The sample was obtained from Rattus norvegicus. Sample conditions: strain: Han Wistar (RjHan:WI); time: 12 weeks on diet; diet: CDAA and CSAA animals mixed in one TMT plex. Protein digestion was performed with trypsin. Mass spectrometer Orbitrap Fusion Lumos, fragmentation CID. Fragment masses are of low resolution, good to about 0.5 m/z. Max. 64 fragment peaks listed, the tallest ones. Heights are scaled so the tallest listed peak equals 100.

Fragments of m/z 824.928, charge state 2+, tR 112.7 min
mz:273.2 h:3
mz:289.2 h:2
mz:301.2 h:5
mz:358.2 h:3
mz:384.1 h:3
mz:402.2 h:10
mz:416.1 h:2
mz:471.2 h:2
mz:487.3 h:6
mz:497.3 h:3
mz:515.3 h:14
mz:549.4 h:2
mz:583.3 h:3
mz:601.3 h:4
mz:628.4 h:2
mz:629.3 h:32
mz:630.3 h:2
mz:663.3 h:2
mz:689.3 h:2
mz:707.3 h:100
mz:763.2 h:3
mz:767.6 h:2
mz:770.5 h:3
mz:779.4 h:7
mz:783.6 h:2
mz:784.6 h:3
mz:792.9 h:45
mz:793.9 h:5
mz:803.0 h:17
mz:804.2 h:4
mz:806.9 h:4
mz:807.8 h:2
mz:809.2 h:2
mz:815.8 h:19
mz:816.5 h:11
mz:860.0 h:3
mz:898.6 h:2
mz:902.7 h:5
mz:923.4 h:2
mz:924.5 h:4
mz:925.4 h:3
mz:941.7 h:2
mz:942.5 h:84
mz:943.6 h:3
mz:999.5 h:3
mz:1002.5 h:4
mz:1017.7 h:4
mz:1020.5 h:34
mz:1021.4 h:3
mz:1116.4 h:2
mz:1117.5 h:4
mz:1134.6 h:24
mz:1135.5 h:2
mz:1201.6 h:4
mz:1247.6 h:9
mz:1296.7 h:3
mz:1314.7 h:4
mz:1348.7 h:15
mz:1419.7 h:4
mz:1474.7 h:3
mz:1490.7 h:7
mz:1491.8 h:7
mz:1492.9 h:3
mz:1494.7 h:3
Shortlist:
#1 (+229.16)-ATINPTDGTTLC(+57.02)R (0.99)
PTMs: a TMT 6/10/11-plex tag on the N-terminus and carbamidomethylation on C12; Chemical formula: C65[13C]4H118N19[15N]O24S; Calculated monoisotopic mass: 1647.8453 Da; Explained intensity: 71%; Bonds covered: 11 of 12; Measured neutral mass: 1647.841 Da; Peptide ends: one end was not made by the enzyme; Residues whose order the peaks leave open: T6-D7
Fragment matches: 273.2 a1, 301.2 b1, 384.1 b2-H2O, 402.2 b2, 487.3 a3, 497.3 b3-H2O, 515.3 b3, 549.4 y4, 601.3 a4, 629.3 b4, 630.3 b4 isotope, 689.3 y6-H2O, 707.3 y6, 815.8 parent-H2O++, 923.4 y8, 924.5 b7-H2O, 942.5 b7, 943.6 b7 isotope, 999.5 b8, 1002.5 y9-H2O, 1020.5 y9, 1021.4 y9 isotope, 1117.5 y10-NH3, 1134.6 y10, 1135.5 y10 isotope, 1201.6 b10, 1247.6 y11, 1296.7 b11-H2O, 1314.7 b11, 1348.7 y12, 1474.7 b12